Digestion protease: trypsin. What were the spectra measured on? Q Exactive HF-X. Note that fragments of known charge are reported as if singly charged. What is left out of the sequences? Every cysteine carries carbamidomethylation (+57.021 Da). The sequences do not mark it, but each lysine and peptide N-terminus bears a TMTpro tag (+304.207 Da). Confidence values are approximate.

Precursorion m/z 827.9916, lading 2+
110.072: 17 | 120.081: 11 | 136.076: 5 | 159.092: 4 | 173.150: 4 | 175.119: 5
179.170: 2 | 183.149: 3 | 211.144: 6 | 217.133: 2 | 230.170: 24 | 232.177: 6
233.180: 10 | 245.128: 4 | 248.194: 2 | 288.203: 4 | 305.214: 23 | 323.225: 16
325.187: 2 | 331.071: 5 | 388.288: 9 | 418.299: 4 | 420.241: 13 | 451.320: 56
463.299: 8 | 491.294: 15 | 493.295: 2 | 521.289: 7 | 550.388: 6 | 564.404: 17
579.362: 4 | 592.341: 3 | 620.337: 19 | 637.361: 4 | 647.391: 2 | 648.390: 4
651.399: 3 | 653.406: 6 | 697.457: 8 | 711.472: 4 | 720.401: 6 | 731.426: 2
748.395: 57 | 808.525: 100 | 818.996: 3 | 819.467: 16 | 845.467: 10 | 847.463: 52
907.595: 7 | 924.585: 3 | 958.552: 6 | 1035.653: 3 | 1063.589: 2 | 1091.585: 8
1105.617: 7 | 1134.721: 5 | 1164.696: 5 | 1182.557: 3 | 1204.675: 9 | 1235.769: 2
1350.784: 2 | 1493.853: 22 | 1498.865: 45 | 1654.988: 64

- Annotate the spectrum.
  451.320,y(1) +K
564.404,y(2) +I
711.472,y(3) +F
808.525,y(4) +P
907.595,y(5) +V
1035.653,y(6) +Q
1164.696,y(7) +E
491.294,b(1) +W
620.337,b(2) +E
748.395,b(3) +Q
847.463,b(4) +V
1091.585,b(6) +PF
1204.675,b(7) +I
463.299,a(1)
592.341,a(2)
720.401,a(3)
819.467,a(4)
1063.589,a(6)
818.996,p-H2O(2+)
1654.988,p
217.133,internal PF-CO
245.128,internal PF
325.187,internal QVP
120.081,immonium F
159.092,immonium W
305.214,whole tag

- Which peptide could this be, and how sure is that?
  {"WEQVPFIK": "secure"}

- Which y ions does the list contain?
  y1, y2, y3, y4, y5, y6 and y7.